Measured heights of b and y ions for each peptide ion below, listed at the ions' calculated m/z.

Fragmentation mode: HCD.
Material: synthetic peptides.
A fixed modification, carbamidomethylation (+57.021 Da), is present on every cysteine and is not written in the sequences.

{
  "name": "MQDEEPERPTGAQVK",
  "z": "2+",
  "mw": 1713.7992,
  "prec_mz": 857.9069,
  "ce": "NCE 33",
  "peakList": [[147.11, 48, "y1"], [246.18, 44, "y2"], [260.11, 64, "b2"], [374.24, 10, "y3"], [375.13, 41, "b3"], [445.28, 5, "y4"], [502.30, 11, "y5"], [504.18, 25, "b4"], [541.80, 25, "y10++"], [606.32, 18, "y11++"], [633.22, 26, "b5"], [670.84, 36, "y12++"], [700.40, 22, "y7"], [728.36, 19, "y13++"], [735.32, 24, "b13++"], [784.85, 12, "b14++"], [792.39, 22, "y14++"], [856.50, 19, "y8"], [985.54, 5, "y9"], [1015.41, 18, "b8"], [1082.60, 100, "y10"], [1211.64, 22, "y11"], [1213.52, 9, "b10"], [1270.54, 5, "b11"], [1340.68, 13, "y12"], [1341.57, 24, "b12"], [1455.71, 39, "y13"], [1469.63, 32, "b13"], [1568.70, 17, "b14"]]
}

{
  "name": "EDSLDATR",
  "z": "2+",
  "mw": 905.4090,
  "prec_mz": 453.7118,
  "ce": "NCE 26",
  "peakList": [[175.12, 10, "y1"], [245.08, 5, "b2"], [276.17, 11, "y2"], [288.16, 2, "y5++"], [347.20, 38, "y3"], [462.23, 100, "y4"], [575.31, 20, "y5"], [662.35, 33, "y6"], [777.37, 8, "y7"]]
}

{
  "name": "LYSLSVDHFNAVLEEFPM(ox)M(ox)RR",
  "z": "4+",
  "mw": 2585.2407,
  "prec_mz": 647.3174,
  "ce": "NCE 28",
  "peakList": [[175.12, 1, "y1"], [277.15, 21, "b2"], [364.19, 6, "b3"], [414.20, 1, "y9+++"], [435.21, 4, "y6++"], [499.73, 2, "y7++"], [564.25, 1, "y8++"], [588.79, 2, "b10++"], [603.62, 4, "y14+++"], [620.79, 4, "y9++"], [641.97, 4, "y15+++"], [670.33, 2, "y10++"], [673.84, 1, "b12++"], [674.99, 6, "y16+++"], [704.00, 23, "y17+++"], [705.85, 2, "y11++"], [741.69, 15, "y18+++"], [762.87, 4, "y12++"], [770.71, 100, "y19+++"], [804.72, 3, "b20+++"], [825.06, 22, "y20+++"], [836.40, 4, "y13++"], [904.93, 4, "y14++"], [962.45, 6, "y15++"], [1011.98, 1, "y16++"], [1055.50, 5, "y17++"]]
}

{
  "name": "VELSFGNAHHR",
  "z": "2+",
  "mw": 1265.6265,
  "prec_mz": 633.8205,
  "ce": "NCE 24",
  "peakList": [[175.12, 3, "y1"], [229.12, 8, "b2"], [312.18, 4, "y2"], [342.20, 2, "b3"], [346.17, 1, "y6++"], [419.71, 1, "y7++"], [429.23, 1, "b4"], [449.24, 2, "y3"], [463.22, 4, "y8++"], [519.77, 15, "y9++"], [520.27, 7, "y4"], [546.76, 1, "b10++"], [576.30, 1, "b5"], [584.29, 4, "y10++"], [633.32, 1, "b6"], [634.32, 100, "y5"], [691.34, 6, "y6"], [818.40, 1, "b8"], [838.41, 5, "y7"], [925.44, 8, "y8"], [955.46, 2, "b9"], [1038.52, 5, "y9"], [1092.52, 2, "b10"]]
}

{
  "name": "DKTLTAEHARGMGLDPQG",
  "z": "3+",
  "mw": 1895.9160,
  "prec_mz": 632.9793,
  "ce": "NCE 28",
  "peakList": [[173.09, 7, "b3++"], [204.10, 3, "y2"], [244.13, 6, "b2"], [301.15, 23, "y3"], [345.18, 3, "b3"], [416.18, 3, "y4"], [448.73, 2, "b8++"], [458.26, 2, "b4"], [562.30, 2, "b10++"], [656.33, 3, "b12++"], [684.84, 4, "b13++"], [720.34, 1, "y14++"], [741.38, 16, "b14++"], [759.39, 2, "b7"], [776.88, 3, "y15++"], [798.89, 100, "b15++"], [827.40, 5, "y16++"], [847.42, 9, "b16++"]]
}

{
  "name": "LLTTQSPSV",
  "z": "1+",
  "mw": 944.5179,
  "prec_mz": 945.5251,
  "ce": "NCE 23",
  "peakList": [[205.12, 1, "y2"], [227.18, 2, "b2"], [302.17, 19, "y3"], [328.22, 3, "b3"], [389.20, 25, "y4"], [429.27, 4, "b4"], [517.26, 13, "y5"], [557.33, 29, "b5"], [618.31, 12, "y6"], [644.36, 100, "b6"], [719.36, 22, "y7"], [741.41, 4, "b7"], [828.45, 10, "b8"], [832.44, 1, "y8"]]
}

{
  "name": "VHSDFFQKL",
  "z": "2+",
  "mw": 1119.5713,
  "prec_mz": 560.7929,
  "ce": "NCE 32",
  "peakList": [[132.10, 4, "y1"], [237.13, 100, "b2"], [260.20, 49, "y2"], [324.17, 12, "b3"], [388.26, 7, "y3"], [439.19, 13, "b4"], [495.25, 3, "b8++"], [511.26, 41, "y8++"], [535.32, 6, "y4"], [586.26, 32, "b5"], [682.39, 10, "y5"], [733.33, 31, "b6"], [797.42, 6, "y6"], [861.39, 20, "b7"], [884.45, 50, "y7"], [989.48, 2, "b8"], [1021.51, 4, "y8"]]
}

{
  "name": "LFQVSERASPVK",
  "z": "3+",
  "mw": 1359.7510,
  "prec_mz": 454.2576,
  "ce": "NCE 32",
  "peakList": [[147.11, 69, "y1"], [246.18, 4, "y2"], [261.16, 23, "b2"], [329.21, 3, "y6++"], [343.23, 24, "y3"], [389.22, 7, "b3"], [393.73, 2, "y7++"], [430.27, 6, "y4"], [437.24, 25, "y8++"], [466.25, 1, "b8++"], [486.78, 58, "y9++"], [488.29, 1, "b4"], [501.30, 3, "y5"], [509.77, 1, "b9++"], [550.81, 100, "y10++"], [558.30, 1, "b10++"], [607.83, 2, "b11++"], [624.34, 89, "y11++"], [657.40, 6, "y6"], [786.45, 4, "y7"], [873.48, 52, "y8"], [972.55, 32, "y9"], [1018.53, 2, "b9"], [1100.61, 1, "y10"]]
}

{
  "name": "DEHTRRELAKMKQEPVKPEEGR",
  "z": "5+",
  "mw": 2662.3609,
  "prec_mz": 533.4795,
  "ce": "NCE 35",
  "peakList": [[175.12, 12, "y1"], [181.10, 2, "y3++"], [232.14, 19, "y2"], [245.08, 6, "b2"], [294.14, 86, "y5++"], [304.50, 7, "y8+++"], [358.19, 15, "y6++"], [361.18, 27, "y3"], [370.19, 1, "b9+++"], [382.14, 1, "b3"], [390.20, 1, "y10+++"], [398.20, 3, "b6++"], [407.72, 2, "y7++"], [412.89, 1, "b10+++"], [432.90, 2, "y11+++"], [456.25, 31, "y8++"], [456.57, 2, "b11+++"], [462.72, 4, "b7++"], [476.58, 2, "y12+++"], [490.23, 32, "y4"], [499.26, 23, "b12+++"], [519.26, 4, "b8++"], [520.77, 5, "y9++"], [541.95, 14, "b13+++"], [542.96, 2, "y14+++"], [554.78, 5, "b9++"], [580.65, 2, "y15+++"], [584.80, 5, "y10++"], [584.97, 27, "b14+++"], [587.28, 100, "y5"], [617.32, 18, "b15+++"], [618.83, 22, "b10++"], [623.67, 2, "y16+++"], [648.85, 3, "y11++"], [650.34, 23, "b16+++"], [684.35, 6, "b11++"], [693.04, 7, "b17+++"], [714.37, 1, "y12++"], [715.37, 11, "y6"], [748.39, 10, "b12++"], [812.42, 3, "b13++"], [814.44, 3, "y7"], [876.94, 9, "b14++"], [911.49, 5, "y8"], [975.00, 3, "b16++"]]
}

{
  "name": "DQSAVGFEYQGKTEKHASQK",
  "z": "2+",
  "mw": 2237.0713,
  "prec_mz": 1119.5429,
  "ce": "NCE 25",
  "peakList": [[244.09, 4, "b2"], [331.12, 7, "b3"], [362.20, 20, "y3"], [402.16, 15, "b4"], [433.24, 16, "y4"], [501.23, 9, "b5"], [570.30, 31, "y5"], [698.39, 17, "y6"], [705.32, 7, "b7"], [834.36, 6, "b8"], [840.92, 7, "y14++"], [869.43, 41, "y15++"], [918.97, 25, "y16++"], [928.48, 11, "y8"], [938.94, 7, "b17++"], [954.48, 13, "y17++"], [982.46, 17, "b18++"], [998.00, 23, "y18++"], [1046.49, 41, "b19++"], [1062.03, 100, "y19++"], [1113.60, 16, "y10"], [1404.72, 10, "y12"]]
}

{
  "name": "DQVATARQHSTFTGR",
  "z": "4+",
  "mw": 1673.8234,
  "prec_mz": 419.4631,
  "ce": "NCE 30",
  "peakList": [[175.12, 26, "y1"], [232.14, 7, "y2"], [244.09, 43, "b2"], [333.19, 51, "y3"], [403.20, 4, "y7++"], [421.22, 19, "y11+++"], [444.90, 45, "y12+++"], [477.92, 25, "y13+++"], [480.26, 56, "y4"], [545.28, 6, "y9++"], [580.80, 32, "y10++"], [581.30, 69, "y5"], [631.32, 87, "y11++"], [666.84, 100, "y12++"], [668.34, 41, "y6"], [671.83, 6, "b12++"]]
}

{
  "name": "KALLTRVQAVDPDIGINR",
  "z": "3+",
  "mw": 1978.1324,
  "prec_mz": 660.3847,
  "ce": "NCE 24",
  "peakList": [[175.12, 4, "y1"], [200.14, 14, "b2"], [313.22, 8, "b3"], [391.77, 2, "b7++"], [392.72, 25, "y7++"], [426.31, 7, "b4"], [450.23, 6, "y8++"], [455.80, 8, "b8++"], [459.27, 11, "y4"], [491.31, 13, "b9++"], [527.36, 4, "b5"], [540.85, 23, "b10++"], [572.35, 34, "y5"], [598.36, 100, "b11++"], [646.89, 1, "b12++"], [687.38, 5, "y6"], [704.40, 24, "b13++"], [726.90, 4, "y13++"], [760.94, 3, "b14++"], [777.42, 22, "y14++"], [784.43, 79, "y7"], [789.45, 2, "b15++"], [833.97, 34, "y15++"], [890.51, 73, "y16++"], [899.46, 16, "y8"], [926.03, 96, "y17++"], [981.62, 3, "b9"], [998.53, 4, "y9"], [1069.56, 4, "y10"], [1080.69, 3, "b10"], [1195.72, 7, "b11"]]
}

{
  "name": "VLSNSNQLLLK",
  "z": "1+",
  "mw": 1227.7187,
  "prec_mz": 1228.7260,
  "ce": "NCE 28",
  "peakList": [[260.20, 7, "y2"], [373.28, 8, "y3"], [486.36, 38, "y4"], [614.42, 30, "y5"], [615.31, 15, "b6"], [728.47, 19, "y6"], [743.37, 67, "b7"], [815.50, 25, "y7"], [856.45, 100, "b8"], [929.54, 15, "y8"], [969.54, 79, "b9"], [1016.57, 39, "y9"], [1082.62, 42, "b10"]]
}

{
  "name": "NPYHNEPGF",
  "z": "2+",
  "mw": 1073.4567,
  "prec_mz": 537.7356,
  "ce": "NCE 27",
  "peakList": [[166.09, 94, "y1"], [212.10, 5, "b2"], [223.11, 7, "y2"], [320.16, 100, "y3"], [375.17, 3, "b3"], [378.16, 7, "b6++"], [426.69, 15, "b7++"], [455.20, 9, "b8++"], [480.71, 33, "y8++"], [512.23, 11, "b4"], [626.27, 8, "b5"], [700.30, 4, "y6"], [755.31, 70, "b6"], [863.37, 9, "y7"], [909.38, 23, "b8"], [960.42, 6, "y8"]]
}